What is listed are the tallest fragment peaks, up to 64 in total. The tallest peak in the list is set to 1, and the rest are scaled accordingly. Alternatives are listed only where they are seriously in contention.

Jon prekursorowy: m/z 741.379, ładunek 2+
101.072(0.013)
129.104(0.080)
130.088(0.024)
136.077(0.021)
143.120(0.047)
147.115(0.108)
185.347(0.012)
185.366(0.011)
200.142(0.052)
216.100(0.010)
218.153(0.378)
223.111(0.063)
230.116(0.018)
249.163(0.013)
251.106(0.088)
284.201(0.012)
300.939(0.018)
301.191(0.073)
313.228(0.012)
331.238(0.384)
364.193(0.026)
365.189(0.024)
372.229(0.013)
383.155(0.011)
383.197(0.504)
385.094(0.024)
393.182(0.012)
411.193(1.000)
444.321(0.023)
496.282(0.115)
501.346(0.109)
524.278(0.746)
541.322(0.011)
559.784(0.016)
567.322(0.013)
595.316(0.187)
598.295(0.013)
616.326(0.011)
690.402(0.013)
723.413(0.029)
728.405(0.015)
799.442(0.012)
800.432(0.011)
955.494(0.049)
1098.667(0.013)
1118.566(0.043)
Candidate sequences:
#1 SYIYN(+0.98)ADIAHSVK | 40%
Fragment ions:
  147.115 y1
  251.106 b2
  129.104 y1-H2O
  223.111 a2
  955.494 y9
  1118.566 y10
  364.193 b3
  130.088 y1-NH3
  136.077 imm. Y
  559.784 y10++
  616.326 y11++
  541.322 y5

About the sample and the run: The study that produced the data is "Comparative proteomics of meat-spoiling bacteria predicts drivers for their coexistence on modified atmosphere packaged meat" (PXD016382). Proteins were cut into peptides with trypsin. The peptide ions were fragmented by HCD; the mass spectrometer was Q Exactive HF-X.